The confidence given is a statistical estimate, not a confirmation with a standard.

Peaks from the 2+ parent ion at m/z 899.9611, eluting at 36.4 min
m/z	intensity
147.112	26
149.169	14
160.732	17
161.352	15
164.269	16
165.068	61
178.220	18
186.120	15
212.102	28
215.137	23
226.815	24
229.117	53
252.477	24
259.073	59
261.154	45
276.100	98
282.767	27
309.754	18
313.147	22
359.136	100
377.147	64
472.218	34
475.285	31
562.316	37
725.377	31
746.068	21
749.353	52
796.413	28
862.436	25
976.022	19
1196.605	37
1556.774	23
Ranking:
  M[Oxidation]QTLIEGTLAYSTLNK - 0.99
Modified residues: oxidation on M1; Monoisotopic mass: 1797.9183 Da; Share of listed intensity explained: 60%; Bonds covered: 9 of 15; Precursor neutral mass: 1797.908 Da; Order taken from the database: M1-Q2, E6-L9, T13-L14
Fragment matches: 147.112 y1 +K, 261.154 y2 +N, 475.285 y4 +TL, 562.316 y5 +S, 725.377 y6 +Y, 796.413 y7 +A, 1196.605 y11, 276.100 b2 +M[Oxidation]Q, 377.147 b3 +T, 212.102 b2-CH4SO, 259.073 b2-NH3, 313.147 b3-CH4SO, 359.136 b3-H2O, 472.218 b4-H2O, 215.137 int. TL

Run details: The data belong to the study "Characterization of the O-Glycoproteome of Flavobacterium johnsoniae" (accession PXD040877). Origin (species): Flavobacterium johnsoniae UW101. Conditions of this sample: strain: UW101; material: soluble fraction; extract: SDS-PAGE gel bands, trypsin digest. Enzyme: trypsin. These spectra were measured on Orbitrap Fusion Lumos.